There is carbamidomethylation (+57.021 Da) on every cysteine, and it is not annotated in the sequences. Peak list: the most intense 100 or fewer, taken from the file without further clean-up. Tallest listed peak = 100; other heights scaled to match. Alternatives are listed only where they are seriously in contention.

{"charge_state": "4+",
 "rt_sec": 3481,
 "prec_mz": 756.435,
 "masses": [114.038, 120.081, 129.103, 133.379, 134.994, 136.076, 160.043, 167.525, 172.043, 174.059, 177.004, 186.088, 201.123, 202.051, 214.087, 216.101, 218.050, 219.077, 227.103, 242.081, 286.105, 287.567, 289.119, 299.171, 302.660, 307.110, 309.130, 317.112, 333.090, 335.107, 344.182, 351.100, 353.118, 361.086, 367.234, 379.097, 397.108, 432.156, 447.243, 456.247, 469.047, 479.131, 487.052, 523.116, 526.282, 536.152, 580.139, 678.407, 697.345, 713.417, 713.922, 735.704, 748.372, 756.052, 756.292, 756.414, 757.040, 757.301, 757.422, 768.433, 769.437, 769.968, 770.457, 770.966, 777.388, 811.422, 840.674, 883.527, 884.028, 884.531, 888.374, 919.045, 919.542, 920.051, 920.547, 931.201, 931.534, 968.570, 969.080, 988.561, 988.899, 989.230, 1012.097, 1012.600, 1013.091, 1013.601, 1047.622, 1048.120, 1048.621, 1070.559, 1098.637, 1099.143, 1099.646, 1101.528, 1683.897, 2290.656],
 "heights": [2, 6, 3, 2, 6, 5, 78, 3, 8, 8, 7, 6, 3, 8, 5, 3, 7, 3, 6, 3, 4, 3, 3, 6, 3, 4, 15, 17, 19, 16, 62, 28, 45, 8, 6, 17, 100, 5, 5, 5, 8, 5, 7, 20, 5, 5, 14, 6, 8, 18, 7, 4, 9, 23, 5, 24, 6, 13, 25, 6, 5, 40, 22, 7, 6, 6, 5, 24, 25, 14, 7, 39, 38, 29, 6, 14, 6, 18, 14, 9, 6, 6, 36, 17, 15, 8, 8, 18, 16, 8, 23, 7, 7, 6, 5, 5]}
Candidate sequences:
1. QGLIDTSLTASVANLLAIAIERHITVFR (confidence 0.90)
PTMs: none
Chemical formula: C135H228N38O40
Monoisotopic mass: 3021.6975 Da
Taxon: Homo sapiens
Neutral mass: 3021.711 Da
Order not fixed by the main ion series: Q1-G2, I4-T9, N14-L15, A17-R28
Matched peaks:
769.968  y13^2
919.045  y16^2
919.542  y16^2 M+1
1012.097  y18^2
920.051  y16^2 M+2
884.028  y15^2 M+1
883.527  y15^2
713.417  y12^2
968.570  y17^2
1048.120  y19^2 M+1
1012.600  y18^2 M+1
1048.621  y19^2 M+2
969.080  y17^2 M+1
884.531  y15^2 M+2
1047.622  y19^2
697.345  b7-H2O
1070.559  b11-NH3
713.922  y12^2 M+1
120.081  imm(F)
920.547  y16^2 M+3
811.422  b8-NH3
299.171  b3
186.088  b2

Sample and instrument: The sample was taken from Homo sapiens. Peptides were generated by digestion with trypsin. Fragmentation | HCD.